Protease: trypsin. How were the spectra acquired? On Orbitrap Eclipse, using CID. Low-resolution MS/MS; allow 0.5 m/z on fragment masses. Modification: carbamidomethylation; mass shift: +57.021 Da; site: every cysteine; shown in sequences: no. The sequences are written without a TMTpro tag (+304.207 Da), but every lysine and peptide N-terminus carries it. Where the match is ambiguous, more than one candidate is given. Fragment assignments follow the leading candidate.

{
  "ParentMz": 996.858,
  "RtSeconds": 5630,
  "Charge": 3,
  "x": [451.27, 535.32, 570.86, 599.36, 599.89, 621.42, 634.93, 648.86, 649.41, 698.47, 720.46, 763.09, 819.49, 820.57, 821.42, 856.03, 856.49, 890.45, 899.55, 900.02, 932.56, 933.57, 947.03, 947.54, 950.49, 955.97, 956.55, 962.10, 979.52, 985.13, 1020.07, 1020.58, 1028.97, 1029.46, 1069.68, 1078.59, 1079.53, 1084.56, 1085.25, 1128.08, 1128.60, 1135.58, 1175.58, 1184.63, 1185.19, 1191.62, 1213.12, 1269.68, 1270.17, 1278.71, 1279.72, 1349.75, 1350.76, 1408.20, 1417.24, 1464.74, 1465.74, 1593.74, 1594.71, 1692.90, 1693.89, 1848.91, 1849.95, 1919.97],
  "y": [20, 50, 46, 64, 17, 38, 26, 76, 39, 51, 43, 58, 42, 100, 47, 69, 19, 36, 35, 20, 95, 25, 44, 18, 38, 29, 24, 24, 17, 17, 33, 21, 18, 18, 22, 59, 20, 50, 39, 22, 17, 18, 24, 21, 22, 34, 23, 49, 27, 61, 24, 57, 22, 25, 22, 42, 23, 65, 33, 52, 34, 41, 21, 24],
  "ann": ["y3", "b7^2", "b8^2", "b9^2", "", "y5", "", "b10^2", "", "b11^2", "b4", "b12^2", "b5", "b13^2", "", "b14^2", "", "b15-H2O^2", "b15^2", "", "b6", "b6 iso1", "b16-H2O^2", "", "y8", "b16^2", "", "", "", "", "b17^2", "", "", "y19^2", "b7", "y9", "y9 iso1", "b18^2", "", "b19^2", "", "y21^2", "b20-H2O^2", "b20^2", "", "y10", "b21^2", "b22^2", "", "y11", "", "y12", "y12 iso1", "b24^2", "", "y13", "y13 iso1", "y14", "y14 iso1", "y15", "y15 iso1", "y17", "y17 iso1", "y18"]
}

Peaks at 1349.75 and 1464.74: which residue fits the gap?
A gap of 114.99 fits aspartate (D), residue mass 115.03.

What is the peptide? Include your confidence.
ATQDVLHAGVVEDASLQESLGLFER
Estimated probability: 99%